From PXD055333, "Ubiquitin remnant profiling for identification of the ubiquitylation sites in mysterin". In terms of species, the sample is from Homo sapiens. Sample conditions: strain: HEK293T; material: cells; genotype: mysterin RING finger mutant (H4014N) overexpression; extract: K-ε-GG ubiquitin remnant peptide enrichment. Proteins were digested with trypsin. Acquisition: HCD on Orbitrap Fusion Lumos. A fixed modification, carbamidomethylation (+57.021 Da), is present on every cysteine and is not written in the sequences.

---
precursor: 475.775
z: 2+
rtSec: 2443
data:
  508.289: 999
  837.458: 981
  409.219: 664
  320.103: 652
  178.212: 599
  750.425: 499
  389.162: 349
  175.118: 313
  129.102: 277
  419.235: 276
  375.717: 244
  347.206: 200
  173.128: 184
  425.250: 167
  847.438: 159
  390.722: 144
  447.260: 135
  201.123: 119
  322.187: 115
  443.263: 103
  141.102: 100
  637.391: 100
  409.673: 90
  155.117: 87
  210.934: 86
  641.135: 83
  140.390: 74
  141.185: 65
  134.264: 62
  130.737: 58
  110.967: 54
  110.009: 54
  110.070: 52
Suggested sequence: LSK[GG]VSFR 0.99
PTMs: a diglycine remnant of ubiquitin on K3 | Formula: C42H71N13O12 | Bond coverage: 6 of 6 | Protein: Epiplakin (EPPK1, P58107) | Protein's organism: Homo sapiens | Measured neutral mass: 949.535 Da | Stretches of unproven order: none
Peak annotations:
m/z 175.118: y1
m/z 322.187: y2
m/z 409.219: y3
m/z 508.289: y4
m/z 750.425: y5
m/z 375.717: y5++
m/z 837.458: y6
m/z 419.235: y6++
m/z 201.123: b2
m/z 443.263: b3
m/z 425.250: b3-H2O
m/z 173.128: a2